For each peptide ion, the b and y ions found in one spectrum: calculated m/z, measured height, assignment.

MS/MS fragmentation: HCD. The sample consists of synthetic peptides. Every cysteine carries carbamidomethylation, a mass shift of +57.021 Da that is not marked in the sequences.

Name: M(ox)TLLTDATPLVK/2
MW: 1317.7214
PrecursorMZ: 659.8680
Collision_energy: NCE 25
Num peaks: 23
147.1128 7 y1
246.1812 4 y2
249.0903 67 b2
359.2653 1 y3
362.1744 55 b3
422.7424 1 y8++
456.3181 28 y4
475.2585 21 b4
479.2844 1 y9++
535.8264 1 y10++
557.3657 9 y5
576.3062 5 b5
628.4028 12 y6
691.3331 2 b6
743.4298 32 y7
762.3702 2 b7
844.4775 100 y8
863.4179 4 b8
957.5615 85 y9
1070.6456 40 y10
1073.5547 1 b10
1171.6932 5 y11
1172.6232 1 b11

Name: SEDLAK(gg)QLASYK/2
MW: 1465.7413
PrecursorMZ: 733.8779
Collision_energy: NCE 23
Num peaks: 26
147.1128 25 y1
217.0819 18 b2
310.1761 29 y2
332.1089 61 b3
397.2082 93 y3
445.1929 28 b4
468.2453 52 y4
476.2665 3 y7++
511.7851 7 y8++
516.2300 29 b5
568.3271 34 y9++
581.3293 26 y5
625.8406 100 y10++
660.8251 1 b11++
690.3619 7 y11++
709.3879 59 y6
758.3679 37 b6
886.4265 12 b7
951.5258 53 y7
999.5106 22 b8
1022.5629 51 y8
1070.5476 40 b9
1135.6470 11 y9
1157.5797 11 b10
1250.6740 11 y10
1320.6431 14 b11

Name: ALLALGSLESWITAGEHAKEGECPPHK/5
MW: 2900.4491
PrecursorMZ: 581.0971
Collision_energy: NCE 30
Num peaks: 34
147.1128 7 y1
160.0973 3 y4+++
185.1284 43 b2
191.1159 1 y3++
298.2125 22 b3
369.2496 20 b4
478.2773 11 y4
482.3337 7 b5
492.5614 6 y13+++
516.2404 11 y14+++
539.3552 4 b6
541.2584 4 y9++
549.9230 28 y15+++
576.7770 5 y10++
587.6177 21 y16+++
626.3872 9 b7
638.3079 7 y5
645.3064 11 y11++
649.6441 4 y17+++
678.6548 5 y18+++
709.8277 5 y12++
721.6690 3 y19+++
738.3384 29 y13++
755.3901 2 b22+++
773.8570 40 y14++
807.3815 4 y22+++
824.3719 100 y7
880.9229 45 y16++
953.4146 5 y8
973.9625 8 y17++
1017.4785 11 y18++
1081.5095 3 y9
1081.9999 5 y19++
1152.5466 3 y10

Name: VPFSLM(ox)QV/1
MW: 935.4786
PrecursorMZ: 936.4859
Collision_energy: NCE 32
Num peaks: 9
197.1284 69 b2
246.1448 37 y2
344.1969 34 b3
393.1802 100 y3
431.2289 99 b4
544.3130 55 b5
691.3484 71 b6
819.4069 44 b7
837.4175 87 y7

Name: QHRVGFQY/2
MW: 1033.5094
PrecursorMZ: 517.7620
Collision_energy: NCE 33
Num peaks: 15
182.0812 78 y1
266.1248 7 b2
289.6615 3 b5++
310.1397 13 y2
363.1957 100 b6++
422.2259 14 b3
427.2250 68 b7++
453.7327 21 y7++
521.2943 7 b4
578.3157 13 b5
613.2980 3 y5
725.3842 58 b6
769.3992 57 y6
853.4427 18 b7
906.4581 17 y7

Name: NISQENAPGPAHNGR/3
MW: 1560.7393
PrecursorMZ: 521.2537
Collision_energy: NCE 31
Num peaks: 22
175.1190 1 y1
228.1343 26 b2
232.1404 4 y2
315.1663 5 b3
326.1697 6 y6++
346.1833 10 y3
354.6805 7 y7++
403.2068 52 y8++
438.7254 10 y9++
483.2422 11 y4
495.7468 5 y10++
554.2794 4 y5
560.2681 13 y11++
624.2974 6 y12++
651.3322 13 y6
667.8134 53 y13++
708.3536 14 y7
757.3475 2 b7
805.4064 100 y8
876.4435 10 y9
990.4864 9 y10
1119.5291 8 y11

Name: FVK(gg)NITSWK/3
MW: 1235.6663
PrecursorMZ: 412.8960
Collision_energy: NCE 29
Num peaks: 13
147.1128 31 y1
247.1441 18 b2
333.1921 42 y2
409.2320 4 b6++
420.2242 56 y3
489.2820 11 b3
495.7720 4 y7++
521.2719 100 y4
545.3062 4 y8++
603.3250 10 b4
634.3559 14 y5
716.4090 3 b5
748.3988 13 y6

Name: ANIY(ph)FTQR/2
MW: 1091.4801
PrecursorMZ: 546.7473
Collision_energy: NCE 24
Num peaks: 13
175.1190 11 y1
186.0873 64 b2
299.1714 17 b3
303.1775 8 y2
404.2252 18 y3
454.2073 81 y6++
511.2288 19 y7++
542.2010 13 b4
551.2936 62 y4
689.2695 1 b5
790.3171 1 b6
794.3233 100 y5
907.4073 45 y6